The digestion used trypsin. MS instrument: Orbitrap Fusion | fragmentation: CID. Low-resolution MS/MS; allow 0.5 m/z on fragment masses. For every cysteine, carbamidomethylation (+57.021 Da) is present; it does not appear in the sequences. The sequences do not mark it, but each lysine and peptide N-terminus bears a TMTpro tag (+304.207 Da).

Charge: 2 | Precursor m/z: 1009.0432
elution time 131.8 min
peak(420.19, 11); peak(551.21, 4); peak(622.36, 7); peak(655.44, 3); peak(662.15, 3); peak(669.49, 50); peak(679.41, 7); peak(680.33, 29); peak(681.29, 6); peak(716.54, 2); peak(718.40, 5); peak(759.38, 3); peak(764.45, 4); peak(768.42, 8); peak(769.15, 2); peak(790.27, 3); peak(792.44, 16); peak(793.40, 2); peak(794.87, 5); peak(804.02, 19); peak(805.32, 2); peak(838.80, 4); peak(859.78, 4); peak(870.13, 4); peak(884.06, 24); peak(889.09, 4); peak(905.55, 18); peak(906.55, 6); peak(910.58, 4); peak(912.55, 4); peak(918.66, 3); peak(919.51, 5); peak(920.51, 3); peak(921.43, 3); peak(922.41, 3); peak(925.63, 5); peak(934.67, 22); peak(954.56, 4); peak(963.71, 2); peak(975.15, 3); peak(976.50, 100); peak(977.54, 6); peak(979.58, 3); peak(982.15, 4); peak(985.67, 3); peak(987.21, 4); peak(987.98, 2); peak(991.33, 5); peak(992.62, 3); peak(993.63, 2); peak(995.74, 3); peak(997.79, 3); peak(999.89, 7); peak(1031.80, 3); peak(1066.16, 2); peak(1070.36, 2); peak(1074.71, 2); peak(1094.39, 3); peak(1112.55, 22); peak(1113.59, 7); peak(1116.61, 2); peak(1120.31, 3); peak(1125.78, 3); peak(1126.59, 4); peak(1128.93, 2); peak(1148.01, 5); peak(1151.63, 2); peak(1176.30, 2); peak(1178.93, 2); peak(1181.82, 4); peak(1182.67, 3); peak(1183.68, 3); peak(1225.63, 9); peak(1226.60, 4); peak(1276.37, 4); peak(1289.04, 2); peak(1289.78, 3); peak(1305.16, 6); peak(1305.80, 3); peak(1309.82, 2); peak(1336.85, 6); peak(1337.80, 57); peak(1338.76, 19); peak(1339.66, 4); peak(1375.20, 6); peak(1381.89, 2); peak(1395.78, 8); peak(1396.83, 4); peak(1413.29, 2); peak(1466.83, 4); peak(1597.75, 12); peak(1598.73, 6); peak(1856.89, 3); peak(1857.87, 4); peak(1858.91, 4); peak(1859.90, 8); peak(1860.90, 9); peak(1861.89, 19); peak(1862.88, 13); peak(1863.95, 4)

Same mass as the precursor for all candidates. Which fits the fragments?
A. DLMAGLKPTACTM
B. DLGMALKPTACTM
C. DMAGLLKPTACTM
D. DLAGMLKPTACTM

Option C: DMAGLLKPTACTM. b and y ions matched to peaks: 14 for A, 14 for B, 19 for C and 15 for D.

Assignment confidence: 0.99
Fragment annotation: b1+ = 420.19, b2+ = 551.21, b3+ = 622.36, b7++ = 669.49, b4+ = 679.41, y6+ = 680.33, y6+ iso1 = 681.29, a5+ = 764.45, b5+ = 792.44, b5+ iso1 = 793.40, b10++ = 804.02, b11++ = 884.06, b6+ = 905.55, b6+ iso1 = 906.55, b12++ = 934.67, y7+ = 1112.55, y7+ iso1 = 1113.59, y8+ = 1225.63, y8+ iso1 = 1226.60, a7+ = 1309.82, b7+ = 1337.80, y9+ = 1338.76, y9+ iso1 = 1339.66, y10+ = 1395.78, y10+ iso1 = 1396.83, y11+ = 1466.83, y12+ = 1597.75, y12+ iso1 = 1598.73